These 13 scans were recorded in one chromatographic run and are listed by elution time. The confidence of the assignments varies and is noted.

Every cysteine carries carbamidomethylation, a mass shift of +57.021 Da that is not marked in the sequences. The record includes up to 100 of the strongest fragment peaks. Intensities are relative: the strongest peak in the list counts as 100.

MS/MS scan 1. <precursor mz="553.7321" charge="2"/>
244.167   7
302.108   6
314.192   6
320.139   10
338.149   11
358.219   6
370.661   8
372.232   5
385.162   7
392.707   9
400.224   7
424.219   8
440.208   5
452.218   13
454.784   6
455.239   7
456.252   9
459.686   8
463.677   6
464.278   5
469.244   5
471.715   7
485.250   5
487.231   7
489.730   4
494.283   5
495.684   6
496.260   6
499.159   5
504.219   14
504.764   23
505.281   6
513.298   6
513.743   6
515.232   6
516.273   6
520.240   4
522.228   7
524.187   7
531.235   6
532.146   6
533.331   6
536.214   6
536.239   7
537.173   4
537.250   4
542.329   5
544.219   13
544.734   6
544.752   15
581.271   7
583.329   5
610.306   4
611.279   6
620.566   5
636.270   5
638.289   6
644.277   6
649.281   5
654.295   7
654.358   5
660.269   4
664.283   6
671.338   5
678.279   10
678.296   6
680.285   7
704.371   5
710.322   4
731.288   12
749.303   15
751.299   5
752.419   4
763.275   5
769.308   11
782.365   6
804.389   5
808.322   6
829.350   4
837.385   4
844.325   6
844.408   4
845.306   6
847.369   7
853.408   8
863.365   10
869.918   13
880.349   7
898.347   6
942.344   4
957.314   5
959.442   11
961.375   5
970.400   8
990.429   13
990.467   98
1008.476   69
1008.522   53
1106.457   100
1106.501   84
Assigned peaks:
769.308  y7
385.162  y7 2+
898.347  y8 +E
338.149  b3 +HAE
522.228  b5 +PS
400.224  y4-H3PO4
671.338  y7-H3PO4
751.299  y7-H2O
880.349  y8-H2O
320.139  b3-H2O
504.219  b5-H2O
678.279  b7-H3PO4
942.344  b9-H2O
544.734  prec-H2O 2+
Call: HAEPSSS[+79.9663]PSK
Conf.: 35%
Not ruled out: HAEPSSSPS[+79.9663]K, probability 25%; HAEPSS[+79.9663]SPSK, probability 25%
These differ only in where the modification sits.
Protein: USP6 N-terminal-like protein (USP6NL, Q92738)
Organism: Homo sapiens

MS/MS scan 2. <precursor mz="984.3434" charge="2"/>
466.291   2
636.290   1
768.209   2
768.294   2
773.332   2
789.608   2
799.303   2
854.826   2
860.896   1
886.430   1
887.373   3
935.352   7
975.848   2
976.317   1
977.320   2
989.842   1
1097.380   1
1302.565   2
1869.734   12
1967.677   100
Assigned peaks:
636.290  y6
773.332  y7 +H
886.430  y8 +I
799.303  y14-NH3 2+
768.209  b7-H3PO4
1097.380  b10-H3PO4
935.352  prec-H3PO4 2+
975.848  prec-NH3 2+
1967.677  prec
Call: GS[+79.9663]ETDT[+79.9663]DSEIHESASDK
Conf.: 25%
Not ruled out: GS[+79.9663]ETDTDS[+79.9663]EIHESASDK, probability 20%; GS[+79.9663]ET[+79.9663]DTDSEIHESASDK, probability 15%; GSET[+79.9663]DT[+79.9663]DSEIHESASDK, probability 15%
These differ only in where the modification sits.

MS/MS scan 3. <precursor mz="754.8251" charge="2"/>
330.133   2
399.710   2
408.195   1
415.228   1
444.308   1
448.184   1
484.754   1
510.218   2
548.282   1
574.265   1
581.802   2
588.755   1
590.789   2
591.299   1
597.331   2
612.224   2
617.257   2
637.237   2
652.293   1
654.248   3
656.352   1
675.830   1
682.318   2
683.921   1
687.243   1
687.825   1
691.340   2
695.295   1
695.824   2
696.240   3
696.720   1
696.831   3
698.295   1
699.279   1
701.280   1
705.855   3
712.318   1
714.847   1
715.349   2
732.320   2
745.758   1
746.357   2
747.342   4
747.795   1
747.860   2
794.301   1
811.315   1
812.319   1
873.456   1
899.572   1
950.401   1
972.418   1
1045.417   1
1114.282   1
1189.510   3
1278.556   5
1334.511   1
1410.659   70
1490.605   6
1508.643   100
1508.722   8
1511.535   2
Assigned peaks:
444.308  y3 +LRR
1278.556  y11
811.315  b8
1334.511  b12
873.456  y8-H3PO4
590.789  y11-H3PO4 2+
695.295  y12-H2O 2+
1508.643  prec
812.319  b8 M+1
Call: TESGYGSESS[+79.9663]LRR
Conf.: 45%
Not ruled out: TESGYGSES[+79.9663]SLRR, probability 40%
These differ only in where the modification sits.
Protein: Ceramide transfer protein (CERT1, Q9Y5P4)
Organism: Homo sapiens

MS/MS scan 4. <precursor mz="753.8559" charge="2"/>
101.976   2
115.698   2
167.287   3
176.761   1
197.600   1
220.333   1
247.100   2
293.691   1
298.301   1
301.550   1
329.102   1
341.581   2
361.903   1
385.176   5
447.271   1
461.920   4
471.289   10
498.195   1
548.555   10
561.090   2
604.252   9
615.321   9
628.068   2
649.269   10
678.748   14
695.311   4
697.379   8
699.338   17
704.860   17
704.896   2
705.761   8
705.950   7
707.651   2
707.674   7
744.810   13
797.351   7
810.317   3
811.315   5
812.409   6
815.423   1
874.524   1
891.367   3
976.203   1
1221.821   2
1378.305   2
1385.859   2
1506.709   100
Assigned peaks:
471.289  y4
697.379  y6 +PE
812.409  y7 +D
810.317  b7
704.860  prec-H3PO4 2+
Call: NRSS[+79.9663]AVDPEPQVK
Conf.: 50%
Not ruled out: NRS[+79.9663]SAVDPEPQVK, probability 35%
These differ only in where the modification sits.
Protein: Heterochromatin protein 1-binding protein 3 (HP1BP3, Q5SSJ5)
Organism: Homo sapiens

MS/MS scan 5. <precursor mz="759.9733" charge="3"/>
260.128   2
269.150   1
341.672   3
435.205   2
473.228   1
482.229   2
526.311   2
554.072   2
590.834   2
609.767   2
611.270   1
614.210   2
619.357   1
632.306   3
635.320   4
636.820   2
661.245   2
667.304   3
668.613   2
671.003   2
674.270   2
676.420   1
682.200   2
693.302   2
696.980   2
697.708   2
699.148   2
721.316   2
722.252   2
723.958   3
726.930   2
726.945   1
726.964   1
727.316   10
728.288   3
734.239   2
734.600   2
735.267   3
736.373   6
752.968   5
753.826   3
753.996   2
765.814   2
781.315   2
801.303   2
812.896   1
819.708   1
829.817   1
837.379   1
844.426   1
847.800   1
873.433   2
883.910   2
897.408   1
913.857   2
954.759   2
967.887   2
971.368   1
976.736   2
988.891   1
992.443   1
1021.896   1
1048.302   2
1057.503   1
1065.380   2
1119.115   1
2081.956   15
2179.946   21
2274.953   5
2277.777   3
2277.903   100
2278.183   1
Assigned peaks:
435.205  y3 +CQK
635.320  y5 +SL
736.373  y6 +T
632.306  y11 2+
614.210  b11 2+
722.252  b13 2+ +SE
913.857  b17-NH3 2+
727.316  prec-H3PO4 3+
Call: KS[+79.9663]EAGHASS[+79.9663]PDSEVTSLCQK
Conf.: 40%
Not ruled out: KSEAGHAS[+79.9663]S[+79.9663]PDSEVTSLCQK, probability 30%; KS[+79.9663]EAGHAS[+79.9663]SPDSEVTSLCQK, probability 10%
These differ only in where the modification sits.

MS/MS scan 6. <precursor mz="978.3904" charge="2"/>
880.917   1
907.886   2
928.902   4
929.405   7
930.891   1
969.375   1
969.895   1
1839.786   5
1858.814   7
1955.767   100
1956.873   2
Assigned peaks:
929.405  prec-H3PO4 2+
969.375  prec-H2O 2+
1955.767  prec
Call: RSS[+79.9663]DTSGNEASEIES[+79.9663]VK
Conf.: 5%
Not ruled out: RS[+79.9663]SDTSGNEASEIES[+79.9663]VK, probability 5%; RSSDTS[+79.9663]GNEASEIES[+79.9663]VK, probability 5%; RSS[+79.9663]DTSGNEAS[+79.9663]EIESVK, probability 5%
These differ only in where the modification sits.

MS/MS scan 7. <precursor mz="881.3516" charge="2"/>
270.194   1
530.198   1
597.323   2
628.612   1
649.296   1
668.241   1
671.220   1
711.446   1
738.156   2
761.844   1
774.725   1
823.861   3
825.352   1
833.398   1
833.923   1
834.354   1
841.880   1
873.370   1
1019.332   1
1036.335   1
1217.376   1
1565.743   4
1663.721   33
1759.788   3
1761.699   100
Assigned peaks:
597.323  y5
270.194  b2 +RL
1036.335  b8
1019.332  b8-NH3
1761.699  prec
Call: RLS[+79.9663]SS[+79.9663]ESEESYLSK
Conf.: 10%
Not ruled out: RLS[+79.9663]SSES[+79.9663]EESYLSK, probability 10%; RLSS[+79.9663]S[+79.9663]ESEESYLSK, probability 10%; RLSS[+79.9663]SES[+79.9663]EESYLSK, probability 10%
These differ only in where the modification sits.

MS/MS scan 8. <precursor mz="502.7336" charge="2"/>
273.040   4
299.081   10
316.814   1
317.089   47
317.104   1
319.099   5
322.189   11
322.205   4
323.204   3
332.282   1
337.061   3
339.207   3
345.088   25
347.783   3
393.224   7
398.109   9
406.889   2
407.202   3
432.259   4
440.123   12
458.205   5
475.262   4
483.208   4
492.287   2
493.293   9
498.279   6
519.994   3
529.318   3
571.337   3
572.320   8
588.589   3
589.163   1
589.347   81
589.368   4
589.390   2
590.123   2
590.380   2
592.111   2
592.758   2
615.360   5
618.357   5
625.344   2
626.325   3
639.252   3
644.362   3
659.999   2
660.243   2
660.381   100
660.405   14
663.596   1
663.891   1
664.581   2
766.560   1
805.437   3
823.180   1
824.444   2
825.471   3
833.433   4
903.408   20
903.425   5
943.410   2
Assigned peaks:
322.189  y2 +FR
393.224  y3 +A
492.287  y4 +V
589.347  y5 +P
660.381  y6 +A
903.408  y7 +Y[+79.9663]
345.088  b2 +TY[+79.9663]
475.262  y4-NH3
572.320  y5-NH3
398.109  b3-H2O
317.089  a2
Call: TY[+79.9663]APVAFR
Conf.: 98%
Not ruled out: none in contention
PTMs: phosphorylation on Y2
Mass error: -0.2 ppm
Matched intensity: 64%
Bonds covered: 6 of 7

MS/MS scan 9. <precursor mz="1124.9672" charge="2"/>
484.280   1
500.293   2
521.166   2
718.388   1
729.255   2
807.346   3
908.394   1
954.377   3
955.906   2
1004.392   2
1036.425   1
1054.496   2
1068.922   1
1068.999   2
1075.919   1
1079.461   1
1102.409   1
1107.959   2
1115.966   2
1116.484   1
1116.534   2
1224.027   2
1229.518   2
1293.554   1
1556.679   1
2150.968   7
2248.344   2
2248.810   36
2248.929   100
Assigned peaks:
807.346  y7
908.394  y8 +T
1004.392  y18 2+
484.280  b4
1115.966  prec-H2O 2+
2248.929  prec
Call: LQELESCSGLGS[+79.9663]TSDDTDVR
Conf.: 35%
Not ruled out: LQELES[+79.9663]CSGLGSTSDDTDVR, probability 10%; LQELESCS[+79.9663]GLGSTSDDTDVR, probability 10%
These differ only in where the modification sits.

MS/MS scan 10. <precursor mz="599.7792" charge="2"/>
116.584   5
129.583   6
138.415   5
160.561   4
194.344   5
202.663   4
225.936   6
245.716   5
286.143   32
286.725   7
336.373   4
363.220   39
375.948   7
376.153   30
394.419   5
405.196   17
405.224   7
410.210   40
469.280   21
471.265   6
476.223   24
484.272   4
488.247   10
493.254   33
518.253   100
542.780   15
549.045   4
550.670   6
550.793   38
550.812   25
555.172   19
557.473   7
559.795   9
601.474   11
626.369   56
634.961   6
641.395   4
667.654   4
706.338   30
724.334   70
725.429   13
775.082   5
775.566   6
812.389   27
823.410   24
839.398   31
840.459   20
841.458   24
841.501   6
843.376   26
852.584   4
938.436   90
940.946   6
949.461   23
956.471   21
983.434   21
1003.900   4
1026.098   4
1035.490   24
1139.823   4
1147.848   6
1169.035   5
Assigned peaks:
724.334  y6
823.410  y7 +V
938.436  y8 +D
1035.490  y9 +P
518.253  y9 2+
376.153  b3 +YPD
469.280  y4-NH3
626.369  y6-H3PO4
706.338  y6-H2O
725.429  y7-H3PO4
363.220  y7-H3PO4 2+
840.459  y8-H3PO4
550.793  prec-H3PO4 2+
Call: YPDVAS[+79.9663]PTLR
Conf.: 75%
Not ruled out: YPDVASPT[+79.9663]LR, probability 10%
These differ only in where the modification sits.
Protein: Neuron navigator 2 (NAV2, Q8IVL1)
Organism: Homo sapiens

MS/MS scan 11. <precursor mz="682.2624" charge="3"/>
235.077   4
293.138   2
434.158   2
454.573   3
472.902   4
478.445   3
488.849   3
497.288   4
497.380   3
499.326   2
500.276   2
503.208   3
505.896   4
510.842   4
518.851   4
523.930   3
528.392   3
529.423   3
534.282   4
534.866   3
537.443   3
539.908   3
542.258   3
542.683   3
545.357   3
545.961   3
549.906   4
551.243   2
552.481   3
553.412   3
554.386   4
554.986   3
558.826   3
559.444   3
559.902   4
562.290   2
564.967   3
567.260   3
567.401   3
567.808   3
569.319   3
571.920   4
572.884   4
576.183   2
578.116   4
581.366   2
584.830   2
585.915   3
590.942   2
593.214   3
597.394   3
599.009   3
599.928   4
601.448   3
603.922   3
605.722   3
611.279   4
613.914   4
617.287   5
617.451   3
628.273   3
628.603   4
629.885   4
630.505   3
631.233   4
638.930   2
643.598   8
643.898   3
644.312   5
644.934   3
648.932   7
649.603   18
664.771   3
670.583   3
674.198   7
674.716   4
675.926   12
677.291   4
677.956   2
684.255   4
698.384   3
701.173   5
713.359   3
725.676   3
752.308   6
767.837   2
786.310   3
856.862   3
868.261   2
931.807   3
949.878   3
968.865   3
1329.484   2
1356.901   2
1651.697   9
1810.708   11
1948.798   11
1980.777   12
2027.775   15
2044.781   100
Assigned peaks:
500.276  y4
698.384  y6 +PT
752.308  y12 2+
1810.708  y14 +CF
235.077  b2 +M[+15.9949]S
674.198  b10 2+
856.862  y14-H3PO4 2+
649.603  prec-H3PO4 3+
2044.781  prec
Call: M[+15.9949]SCFSRPS[+79.9663]MS[+79.9663]PTPLDR
Conf.: 45%
Not ruled out: M[+15.9949]SCFS[+79.9663]RPSMS[+79.9663]PTPLDR, probability 35%
These differ only in where the modification sits.

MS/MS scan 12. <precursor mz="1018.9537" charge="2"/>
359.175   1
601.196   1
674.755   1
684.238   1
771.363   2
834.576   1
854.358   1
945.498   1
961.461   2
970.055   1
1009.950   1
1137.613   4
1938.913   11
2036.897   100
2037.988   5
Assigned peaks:
771.363  y6
1137.613  y10
684.238  b6
1009.950  prec-H2O 2+
2036.897  prec
Call: RSDS[+79.9663]ASSEPVGIYQGFEK
Conf.: 25%
Not ruled out: RSDSAS[+79.9663]SEPVGIYQGFEK, probability 20%; RS[+79.9663]DSASSEPVGIYQGFEK, probability 10%
These differ only in where the modification sits.

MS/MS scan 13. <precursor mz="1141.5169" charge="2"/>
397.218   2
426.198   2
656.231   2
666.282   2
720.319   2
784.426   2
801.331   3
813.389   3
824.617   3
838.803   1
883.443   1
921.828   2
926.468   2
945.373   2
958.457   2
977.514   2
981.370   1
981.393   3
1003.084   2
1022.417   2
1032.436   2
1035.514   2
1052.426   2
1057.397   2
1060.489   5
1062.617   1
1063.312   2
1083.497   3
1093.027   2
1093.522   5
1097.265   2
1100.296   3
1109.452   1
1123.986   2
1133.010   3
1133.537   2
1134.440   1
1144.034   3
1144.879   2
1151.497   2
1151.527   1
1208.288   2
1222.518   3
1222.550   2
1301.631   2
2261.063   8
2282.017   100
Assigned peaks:
720.319  y6
1060.489  y10
1301.631  y13 +AVA
656.231  b6
981.393  b9 +PDL
1052.426  b10 +A
1151.497  b11 +V
1222.550  b12 +A
1133.010  prec-NH3 2+
2282.017  prec
Call: S[+79.9663]ISSSNPDLAVAPGSVDDEVSR
Conf.: 35%
Not ruled out: SISSS[+79.9663]NPDLAVAPGSVDDEVSR, probability 20%; SISS[+79.9663]SNPDLAVAPGSVDDEVSR, probability 20%; SIS[+79.9663]SSNPDLAVAPGSVDDEVSR, probability 15%
These differ only in where the modification sits.
Protein: Dedicator of cytokinesis protein 6 (DOCK6, Q96HP0)
Organism: Homo sapiens

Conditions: Biological source: Homo sapiens. Sample conditions: strain: HEK293T; material: cell lysate; extract: TiO2 phosphopeptide enrichment. The protease here was trypsin.